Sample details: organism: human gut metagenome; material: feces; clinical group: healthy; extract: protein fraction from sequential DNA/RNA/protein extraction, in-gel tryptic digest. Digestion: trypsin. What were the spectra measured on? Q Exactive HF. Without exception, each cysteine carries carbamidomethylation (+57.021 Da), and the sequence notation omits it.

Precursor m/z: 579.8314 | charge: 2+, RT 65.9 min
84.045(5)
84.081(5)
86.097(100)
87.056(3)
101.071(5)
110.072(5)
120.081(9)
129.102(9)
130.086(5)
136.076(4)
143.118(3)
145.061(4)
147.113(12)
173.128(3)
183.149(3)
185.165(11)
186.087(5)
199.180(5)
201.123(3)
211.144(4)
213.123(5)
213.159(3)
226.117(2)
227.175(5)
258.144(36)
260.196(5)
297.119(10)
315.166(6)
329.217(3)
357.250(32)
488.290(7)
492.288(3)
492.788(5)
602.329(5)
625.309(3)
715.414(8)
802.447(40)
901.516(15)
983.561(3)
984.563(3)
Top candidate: SGLVSLNMPLK 99%
Mods: none | Calculated monoisotopic mass: 1157.6478 Da | Mass error: +0.4 ppm | Precursor neutral mass: 1157.648 Da | Order taken from the database: S1-G2
Peak assignments:
84.08 imm K-NH3
86.10 imm L/I
87.06 imm N
129.10 y1-H2O+
130.09 y1-NH3+
145.06 b2+
147.11 y1+
173.13 internal-SL-CO
183.15 internal-PL-CO
185.17 internal-LV-CO
201.12 internal-SL
211.14 internal-PL
213.16 internal-LV
258.14 b3+
260.20 y2+
315.17 internal-SLN
357.25 y3+
488.29 y4+
602.33 y5+
715.41 y6+
802.45 y7+
901.52 y8+